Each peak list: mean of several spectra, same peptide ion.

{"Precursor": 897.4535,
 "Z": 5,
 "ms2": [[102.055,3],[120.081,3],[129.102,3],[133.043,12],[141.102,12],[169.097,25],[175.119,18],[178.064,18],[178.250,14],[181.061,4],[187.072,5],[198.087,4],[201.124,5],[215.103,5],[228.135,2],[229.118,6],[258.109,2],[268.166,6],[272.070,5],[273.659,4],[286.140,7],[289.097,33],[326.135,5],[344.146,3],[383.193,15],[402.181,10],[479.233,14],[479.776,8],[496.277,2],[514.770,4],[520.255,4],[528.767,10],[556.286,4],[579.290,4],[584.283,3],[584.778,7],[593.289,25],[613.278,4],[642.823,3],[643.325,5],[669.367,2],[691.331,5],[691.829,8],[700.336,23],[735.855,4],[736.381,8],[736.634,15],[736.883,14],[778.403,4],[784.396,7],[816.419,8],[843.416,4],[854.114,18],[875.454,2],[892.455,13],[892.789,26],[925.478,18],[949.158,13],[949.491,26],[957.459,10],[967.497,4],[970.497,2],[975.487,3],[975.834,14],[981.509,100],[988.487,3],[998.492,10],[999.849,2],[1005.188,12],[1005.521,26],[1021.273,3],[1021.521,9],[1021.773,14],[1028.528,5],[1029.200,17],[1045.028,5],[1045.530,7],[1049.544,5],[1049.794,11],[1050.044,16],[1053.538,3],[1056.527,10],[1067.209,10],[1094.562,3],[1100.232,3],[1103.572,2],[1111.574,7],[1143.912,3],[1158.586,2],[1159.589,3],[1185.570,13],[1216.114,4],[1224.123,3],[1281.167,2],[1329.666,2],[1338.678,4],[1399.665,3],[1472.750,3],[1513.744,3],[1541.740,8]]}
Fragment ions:
175.12	y_1 +R
273.66	y_4++ +TNR
479.78	y_8++
875.45	y_14++
1053.54	y_17++ +LNE
778.40	y_19+++ +QV
1224.12	y_20++ +N
816.42	y_20+++
854.11	y_21+++ +L
892.46	y_22+++ +D
925.48	y_23+++ +V
949.16	y_24+++ +A
981.51	y_25+++ +P
1005.19	y_26+++ +A
1067.21	y_28+++ +DA
1100.23	y_29+++ +V
289.10	b_2 +C(cam)Q
402.18	b_3 +L
843.42	b_7
957.46	b_8 +N
479.23	b_8++
1056.53	b_9 +V
528.77	b_9++
1185.57	b_10 +E
593.29	b_10++
642.82	b_11++ +V
1399.67	b_12 +D
700.34	b_12++
735.86	b_13++ +A
1541.74	b_14 +A
988.49	y_16-NH3++
1045.03	y_17-NH3++
1094.56	y_18-NH3++
1158.59	y_19-NH3++
1329.67	y_22-NH3++
272.07	b_2-NH3
520.26	b_9-NH3++
584.28	b_10-H2O++
584.78	b_10-NH3++
691.33	b_12-H2O++
691.83	b_12-NH3++
133.04	a_1
1028.53	a_9
1513.74	a_14
141.10	internal AP-CO
169.10	internal AP
187.07	internal DA
201.12	internal VE-CO
215.10	internal VD
228.14	internal LN
229.12	internal VE
258.11	internal DAA
268.17	internal PAV
286.14	internal LGD
326.14	internal EVD-H2O
344.15	internal EVD
383.19	internal PAVD
496.28	internal PAVDL
102.06	immonium E
643.33	b_11++ isotope
892.79	y_22+++ isotope
949.49	y_24+++ isotope
1005.52	y_26+++ isotope
1045.53	y_17-NH3++ isotope
First choice: C(cam)QLGDRLNVEVDAAPAVDLNQVLNETRNQYEALVETNRR
Assignment confidence: 99%
Other candidates: none found
Monoisotopic mass: 4482.2310 Da
Species: Homo sapiens
Order not fixed by the main ion series: C1-Q2, G4-L7, Q21-V22, L23-E25, T26-E31, A32-E35, T36-R38

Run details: The analysed material came from Homo sapiens. Fragmentation was done with HCD.